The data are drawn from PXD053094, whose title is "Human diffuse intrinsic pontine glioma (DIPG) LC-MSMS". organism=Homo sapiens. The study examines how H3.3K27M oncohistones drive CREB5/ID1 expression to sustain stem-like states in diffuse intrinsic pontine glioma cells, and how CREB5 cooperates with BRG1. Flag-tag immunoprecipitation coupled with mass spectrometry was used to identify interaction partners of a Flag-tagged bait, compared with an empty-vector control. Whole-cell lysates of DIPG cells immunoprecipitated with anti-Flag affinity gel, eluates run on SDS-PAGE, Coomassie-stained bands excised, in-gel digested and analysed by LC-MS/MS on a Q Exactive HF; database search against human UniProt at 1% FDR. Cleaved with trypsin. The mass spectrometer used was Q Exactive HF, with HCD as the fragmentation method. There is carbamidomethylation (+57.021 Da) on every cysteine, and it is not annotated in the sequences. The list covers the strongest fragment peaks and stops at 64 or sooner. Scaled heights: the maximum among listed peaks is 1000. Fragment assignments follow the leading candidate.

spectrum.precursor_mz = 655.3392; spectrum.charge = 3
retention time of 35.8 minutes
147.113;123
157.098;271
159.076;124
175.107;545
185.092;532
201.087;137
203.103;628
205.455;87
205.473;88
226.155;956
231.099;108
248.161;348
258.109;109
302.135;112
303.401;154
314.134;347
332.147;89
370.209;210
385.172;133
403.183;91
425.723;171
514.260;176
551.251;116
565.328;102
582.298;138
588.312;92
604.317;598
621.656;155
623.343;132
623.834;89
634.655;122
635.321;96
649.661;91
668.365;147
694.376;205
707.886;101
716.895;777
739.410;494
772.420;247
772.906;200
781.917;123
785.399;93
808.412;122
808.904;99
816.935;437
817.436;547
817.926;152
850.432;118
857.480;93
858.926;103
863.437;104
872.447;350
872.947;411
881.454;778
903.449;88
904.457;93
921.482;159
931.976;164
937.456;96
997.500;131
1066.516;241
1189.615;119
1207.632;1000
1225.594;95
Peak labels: y1+ at 147.113, y2+ at 248.161, y4+ at 514.260, y6+ at 739.410, y6++ at 370.209, y8+ at 997.500, y10+ at 1207.632, y10++ at 604.317, y11++ at 668.365, y12++ at 716.895, y14++ at 816.935, y15++ at 881.454, y16++ at 931.976, y16+++ at 621.656, b2+ at 203.103, b3+ at 332.147, b4+ at 403.183, b11+ at 1225.594, b15++ at 858.926, y7-H2O++ at 425.723, y10-H2O+ at 1189.615, y12-H2O++ at 707.886, y13-NH3++ at 772.906, y14-NH3++ at 808.412, y15-H2O++ at 872.447, y15-NH3++ at 872.947, b2-H2O+ at 185.092, b3-H2O+ at 314.134, b4-H2O+ at 385.172, b14-H2O++ at 785.399, a2+ at 175.107, precursor-NH3+++ at 649.661, internal EA at 201.087, internal PK at 226.155, internal TE at 231.099, internal TEA at 302.135, internal PKPLEE at 694.376, y14++ M+1 at 817.436
Likeliest peptide: TTEAEPKPLEEPKHETK
Estimated probability: 99%
Modifications: none
Elemental formula: C85H138N22O31
Theoretical neutral mass: 1962.9898 Da
Precursor error: +3.0 ppm
Share of listed intensity explained: 78%
Backbone bonds with an ion: 12 of 16
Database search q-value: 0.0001
Measured neutral mass: 1962.996 Da
Order not shown by the fragments: P8-L9, P12-K13, H14-E15